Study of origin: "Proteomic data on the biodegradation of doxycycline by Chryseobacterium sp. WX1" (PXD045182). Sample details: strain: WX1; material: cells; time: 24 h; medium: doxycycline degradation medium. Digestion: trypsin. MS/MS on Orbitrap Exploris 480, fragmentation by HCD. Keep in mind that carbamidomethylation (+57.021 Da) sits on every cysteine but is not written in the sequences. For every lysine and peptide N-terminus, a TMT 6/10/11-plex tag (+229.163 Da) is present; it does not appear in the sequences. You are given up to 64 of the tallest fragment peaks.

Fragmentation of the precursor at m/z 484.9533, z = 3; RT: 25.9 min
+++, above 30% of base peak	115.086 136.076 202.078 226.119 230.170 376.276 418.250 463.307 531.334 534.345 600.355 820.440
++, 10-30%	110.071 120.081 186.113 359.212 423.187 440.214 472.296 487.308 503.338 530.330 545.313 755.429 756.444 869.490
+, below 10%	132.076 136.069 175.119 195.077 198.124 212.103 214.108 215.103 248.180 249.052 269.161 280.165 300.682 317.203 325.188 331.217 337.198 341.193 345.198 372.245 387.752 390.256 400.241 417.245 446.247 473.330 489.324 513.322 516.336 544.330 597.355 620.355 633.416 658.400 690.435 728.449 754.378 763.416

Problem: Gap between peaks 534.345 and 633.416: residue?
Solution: Observed 99.071, residue mass 99.068, matched to valine (V).

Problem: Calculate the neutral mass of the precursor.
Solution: In daltons, 1451.838, from (m/z − 1.00728) × 3.

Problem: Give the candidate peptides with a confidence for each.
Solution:
#1 EIQYGVASK: 0.99

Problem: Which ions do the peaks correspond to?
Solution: [(136.076, "imm Y"), (230.170, "whole tag"), (331.217, "a1"), (359.212, "b1"), (376.276, "y1"), (418.250, "y6-H2O 2+"), (463.307, "y2"), (472.296, "b2"), (516.336, "y3-H2O"), (534.345, "y3"), (600.355, "b3"), (633.416, "y4"), (690.435, "y5"), (763.416, "b4"), (820.440, "b5")]

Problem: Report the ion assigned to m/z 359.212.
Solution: m/z 359.212 is assigned as b1, that is, the first residue (E), charge 1+.